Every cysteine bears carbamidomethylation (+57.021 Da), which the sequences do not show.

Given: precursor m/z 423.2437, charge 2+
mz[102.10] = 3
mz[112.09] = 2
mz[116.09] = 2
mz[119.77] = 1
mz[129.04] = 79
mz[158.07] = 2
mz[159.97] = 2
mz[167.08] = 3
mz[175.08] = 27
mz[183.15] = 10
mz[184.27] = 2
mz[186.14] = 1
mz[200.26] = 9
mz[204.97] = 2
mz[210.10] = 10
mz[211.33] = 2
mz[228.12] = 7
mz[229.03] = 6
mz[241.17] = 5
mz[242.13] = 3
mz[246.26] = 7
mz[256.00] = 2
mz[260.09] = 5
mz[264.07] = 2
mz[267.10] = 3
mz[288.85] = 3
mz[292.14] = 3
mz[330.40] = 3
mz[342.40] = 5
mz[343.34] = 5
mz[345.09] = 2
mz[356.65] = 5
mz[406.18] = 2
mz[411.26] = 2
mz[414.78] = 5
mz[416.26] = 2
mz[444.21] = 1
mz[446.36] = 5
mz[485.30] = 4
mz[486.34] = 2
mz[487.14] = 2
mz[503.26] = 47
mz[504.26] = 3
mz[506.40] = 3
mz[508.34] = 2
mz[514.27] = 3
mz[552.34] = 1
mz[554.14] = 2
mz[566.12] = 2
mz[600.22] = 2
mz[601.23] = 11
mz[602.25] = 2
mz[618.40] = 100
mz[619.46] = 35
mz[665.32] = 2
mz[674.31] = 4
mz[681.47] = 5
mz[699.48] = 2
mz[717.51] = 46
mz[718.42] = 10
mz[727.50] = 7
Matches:
1. QVDRTVK | secure
Bond coverage: 4 of 6
Protein: Arf-GAP with Rho-GAP domain, ANK repeat and PH domain-containing protein 2 (ARAP2, Q8WZ64)
Position in protein: 639-645
Protein's organism: Homo sapiens
Precursor neutral mass: 844.473 Da
Residues the ladder does not order: R4-T5, V6-K7
Matched peaks: 246.26 is y(2) | 503.26 is y(4) | 618.40 is y(5) | 717.51 is y(6) | 129.04 is y(1)-H2O | 485.30 is y(4)-H2O | 601.23 is y(5)-NH3 | 210.10 is b(2)-H2O | 681.47 is b(6)-H2O | 200.26 is a(2) | 504.26 is y(4) 13C | 602.25 is y(5)-NH3 13C | 619.46 is y(5) 13C | 718.42 is y(6) 13C

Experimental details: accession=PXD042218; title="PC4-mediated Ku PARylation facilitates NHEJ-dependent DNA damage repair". Sample from Homo sapiens. Conditions of this sample: strain: Huh7; material: cell lysate; treatment: immunoprecipitation with anti-PC4 antibody; extract: anti-PC4 immunoprecipitate. Proteolysis: trypsin. The spectra come from Orbitrap Fusion, and fragmentation was by HCD. Fragments were measured at unit resolution, so match them within 0.5 m/z.